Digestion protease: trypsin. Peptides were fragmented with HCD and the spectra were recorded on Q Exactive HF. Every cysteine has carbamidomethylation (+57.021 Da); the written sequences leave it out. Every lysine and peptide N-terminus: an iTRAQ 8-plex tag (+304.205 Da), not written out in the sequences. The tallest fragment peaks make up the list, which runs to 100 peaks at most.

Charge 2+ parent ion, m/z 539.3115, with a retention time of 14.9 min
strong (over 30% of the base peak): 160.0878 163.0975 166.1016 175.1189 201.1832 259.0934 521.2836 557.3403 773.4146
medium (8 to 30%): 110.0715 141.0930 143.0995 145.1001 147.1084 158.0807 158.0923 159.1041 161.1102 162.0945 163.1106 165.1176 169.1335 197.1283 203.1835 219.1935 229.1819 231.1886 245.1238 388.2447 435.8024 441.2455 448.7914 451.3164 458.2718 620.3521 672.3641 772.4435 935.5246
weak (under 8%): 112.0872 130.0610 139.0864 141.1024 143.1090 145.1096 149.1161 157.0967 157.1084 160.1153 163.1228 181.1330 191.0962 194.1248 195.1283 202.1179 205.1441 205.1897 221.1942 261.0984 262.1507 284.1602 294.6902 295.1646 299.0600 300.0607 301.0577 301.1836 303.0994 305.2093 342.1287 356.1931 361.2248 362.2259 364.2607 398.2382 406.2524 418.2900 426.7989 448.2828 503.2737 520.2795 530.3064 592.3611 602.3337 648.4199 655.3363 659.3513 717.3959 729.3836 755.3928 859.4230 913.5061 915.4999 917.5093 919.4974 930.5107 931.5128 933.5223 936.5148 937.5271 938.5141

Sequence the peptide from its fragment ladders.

The precursor sits at m/z 539.3115 with charge 2+, so the neutral mass is 1076.608 Da.

Start at 19.018 (water plus a proton) and follow the y series from the C-terminus:
y1 175.1189: +156.1011 = R
y2 262.1507: +87.0318 = S
y3 361.2248: +99.0741 = V
y4 458.2718: +97.0470 = P
y5 557.3403: +99.0685 = V
y6 672.3641: +115.0238 = D
What is left from the last y ion to MH+: 405.25 = T with the terminal +304.21

b ladder, starting at 1.007 for a proton, read from the N-terminus:
b1 406.2524: +405.2451 = T with the terminal +304.21
b2 521.2836: +115.0312 = D
b3 620.3521: +99.0685 = V
b4 717.3959: +97.0438 = P
Whole peptide (MH+, less water) minus the last b ion: 342.21 = an unresolved gap

The peptide assignment is TDVPVSR, for which the calculated mass is 1076.613 Da.

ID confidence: confident, 99%
Labelled peaks:
imm(R-NH3) 112.0872
y1-H2O 157.1084
y1-NH3 158.0923
y1 175.1189
y2-NH3 245.1238
y2 262.1507
int. PVS 284.1602
whole tag 305.2093
y3 361.2248
b1 406.2524
y4-NH3 441.2455
y4 458.2718
b2-H2O 503.2737
b2 521.2836
precursor-H2O 2+ 530.3064
y5 557.3403
a3 592.3611
b3-H2O 602.3337
b3 620.3521
y6-NH3 655.3363
y6 672.3641
b4 717.3959